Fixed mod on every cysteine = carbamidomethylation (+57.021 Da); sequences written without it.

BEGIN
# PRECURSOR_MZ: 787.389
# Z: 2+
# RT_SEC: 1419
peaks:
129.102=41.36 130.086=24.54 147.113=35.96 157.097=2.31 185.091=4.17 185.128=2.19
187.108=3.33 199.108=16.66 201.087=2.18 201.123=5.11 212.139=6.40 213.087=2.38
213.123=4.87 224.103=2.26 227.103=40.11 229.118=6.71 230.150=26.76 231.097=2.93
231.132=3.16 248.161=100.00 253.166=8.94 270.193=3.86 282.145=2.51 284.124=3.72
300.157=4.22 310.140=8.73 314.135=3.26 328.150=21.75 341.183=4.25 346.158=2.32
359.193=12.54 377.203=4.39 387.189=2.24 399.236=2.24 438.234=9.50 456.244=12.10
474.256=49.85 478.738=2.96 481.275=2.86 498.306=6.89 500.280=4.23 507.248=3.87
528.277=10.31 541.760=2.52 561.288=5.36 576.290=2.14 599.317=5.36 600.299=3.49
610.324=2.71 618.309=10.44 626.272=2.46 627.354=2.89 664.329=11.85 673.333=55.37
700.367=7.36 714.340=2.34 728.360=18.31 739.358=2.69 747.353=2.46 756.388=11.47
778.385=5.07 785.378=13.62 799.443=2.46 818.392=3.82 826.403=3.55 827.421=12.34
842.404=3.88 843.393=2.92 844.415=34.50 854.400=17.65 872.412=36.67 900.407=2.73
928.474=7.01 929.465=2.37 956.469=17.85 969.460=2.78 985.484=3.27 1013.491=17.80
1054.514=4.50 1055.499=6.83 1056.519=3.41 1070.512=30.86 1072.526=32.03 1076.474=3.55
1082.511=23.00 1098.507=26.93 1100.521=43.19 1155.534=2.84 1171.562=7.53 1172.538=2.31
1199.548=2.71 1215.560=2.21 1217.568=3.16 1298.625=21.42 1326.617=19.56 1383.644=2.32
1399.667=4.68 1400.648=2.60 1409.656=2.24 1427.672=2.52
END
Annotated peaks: y1-H2O+ = 129.102 | y1-NH3+ = 130.086 | y1+ = 147.113 | int SP-CO = 157.097 | int SP = 185.091 | int PE-CO = 199.108 | int EA = 201.087 | a2+ = 201.123 | int ET-H2O = 213.087 | int PE = 227.103 | b2+ = 229.118 | y2-H2O+ = 230.150 | int ET = 231.097 | y2-NH3+ = 231.132 | y2+ = 248.161 | int IR = 270.193 | int PET-H2O = 310.140 | int SPE = 314.135 | int PET = 328.150 | y3-H2O+ = 359.193 | y3+ = 377.203 | int IRE = 399.236 | y4-H2O+ = 456.244 | y4+ = 474.256 | b8++ = 478.738 | b4-NH3+ = 481.275 | b4+ = 498.306 | b9++ = 507.248 | int IREE = 528.277 | b10-H2O++ = 541.760 | y5+ = 561.288 | y6-H2O+ = 600.299 | b5-NH3+ = 610.324 | y6+ = 618.309 | y12-H2O++ = 664.329 | y12++ = 673.333 | b13++ = 714.340 | b6-NH3+ = 739.358 | y7+ = 747.353 | b6+ = 756.388 | prec-H2O++ = 778.385 | y8+ = 818.392 | b7+ = 827.421 | a8+ = 928.474 | b8+ = 956.469 | b9+ = 1013.491 | a10+ = 1072.526 | y10+ = 1076.474 | b10-H2O+ = 1082.511 | b10+ = 1100.521 | y11-NH3+ = 1215.560 | a12+ = 1298.625 | b12+ = 1326.617 | a13+ = 1399.667 | b13-H2O+ = 1409.656 | b13+ = 1427.672
ID: LDIREEAEGSPETK
Assignment confidence: almost certain
Competing matches: none in contention
Chemical formula: C65H108N18O27
Share of listed intensity explained: 71%
Cleavages seen: 10 of 13
Precursor neutral mass: 1572.763 Da
Order taken from the database: L1-D2, I3-R4

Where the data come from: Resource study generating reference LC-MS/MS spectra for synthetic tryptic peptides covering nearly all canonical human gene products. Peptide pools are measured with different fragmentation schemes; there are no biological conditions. Ion dissociation was performed by HCD. Sample: chemically synthesised peptides.